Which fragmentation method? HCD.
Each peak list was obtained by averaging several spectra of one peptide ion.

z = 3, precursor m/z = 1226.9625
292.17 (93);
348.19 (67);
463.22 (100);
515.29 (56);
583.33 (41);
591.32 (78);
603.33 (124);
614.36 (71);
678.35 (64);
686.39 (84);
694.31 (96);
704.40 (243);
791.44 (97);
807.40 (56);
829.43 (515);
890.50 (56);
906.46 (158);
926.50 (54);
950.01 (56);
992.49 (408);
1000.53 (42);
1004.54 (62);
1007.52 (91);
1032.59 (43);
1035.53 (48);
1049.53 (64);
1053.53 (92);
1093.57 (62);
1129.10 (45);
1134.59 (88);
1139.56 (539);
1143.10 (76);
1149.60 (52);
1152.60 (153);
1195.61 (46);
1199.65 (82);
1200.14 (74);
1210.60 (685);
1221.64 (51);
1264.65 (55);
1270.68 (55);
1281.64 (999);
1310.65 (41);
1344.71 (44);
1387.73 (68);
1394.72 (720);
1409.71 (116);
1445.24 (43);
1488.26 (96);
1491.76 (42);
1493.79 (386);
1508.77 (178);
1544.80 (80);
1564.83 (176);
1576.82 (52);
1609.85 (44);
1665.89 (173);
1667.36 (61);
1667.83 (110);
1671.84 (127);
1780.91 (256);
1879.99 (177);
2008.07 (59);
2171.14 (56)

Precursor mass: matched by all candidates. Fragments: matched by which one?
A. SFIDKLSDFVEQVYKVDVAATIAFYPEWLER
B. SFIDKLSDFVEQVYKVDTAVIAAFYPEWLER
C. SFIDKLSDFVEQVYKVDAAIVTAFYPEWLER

(B)

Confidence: 0.99
Fragment annotation: 1281.64 b11; 1394.72 y11; 1210.60 y9; 1139.56 y8; 829.43 y6; 992.49 y7; 1493.79 y12; 1780.91 y15; 704.40 b6; 1508.77 b13; 1879.99 y16; 1564.83 y13; 1665.89 y14; 906.46 b8; 1152.60 b10; 1671.84 b14; 603.33 y4; 1409.71 b12; 463.22 b4; 791.44 b7; 1488.26 y25++; 292.17 int. YK; 1053.53 b9; 1007.52 b17++; 1134.59 b10-H2O; 686.39 b6-H2O; 1544.80 y26++; 591.32 b5; 1143.10 b20++; 348.19 b3; 1049.53 b18-NH3++; 1004.54 y17++; 1093.57 b19++; 2008.07 y17; 2171.14 y18; 950.01 b16++; 1270.68 b23++; 1035.53 b9-H2O; 1491.76 b13-NH3